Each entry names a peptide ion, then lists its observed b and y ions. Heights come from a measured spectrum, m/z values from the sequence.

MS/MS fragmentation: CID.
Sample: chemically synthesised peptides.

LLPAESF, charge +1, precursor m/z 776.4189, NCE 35
382.161   1 y3
524.308   10 b5
550.251   100 y5
611.340   11 b6

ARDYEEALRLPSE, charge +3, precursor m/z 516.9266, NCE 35
148.060   1 y1
235.092   2 y2
301.169   1 y5 2+
318.143   2 b5 2+
332.145   31 y3
357.711   6 y6 2+
382.664   8 b6 2+
393.229   10 y7 2+
418.183   30 b7 2+
445.229   19 y4
457.751   6 y8 2+
474.725   23 b8 2+
506.236   2 b4
552.775   33 b9 2+
601.330   18 y5
603.804   2 y10 2+
609.317   100 b10 2+
635.278   7 b5
657.844   3 b11 2+
661.317   2 y11 2+
701.360   68 b12 2+
714.414   16 y6
739.368   2 y12 2+
764.321   9 b6
785.452   5 y7
835.358   8 b7

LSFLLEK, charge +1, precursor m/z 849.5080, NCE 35
276.155   13 y2
348.192   100 b3
389.239   77 y3
461.276   95 b4
502.324   48 y4
574.360   46 b5
649.392   74 y5
703.403   38 b6
736.424   32 y6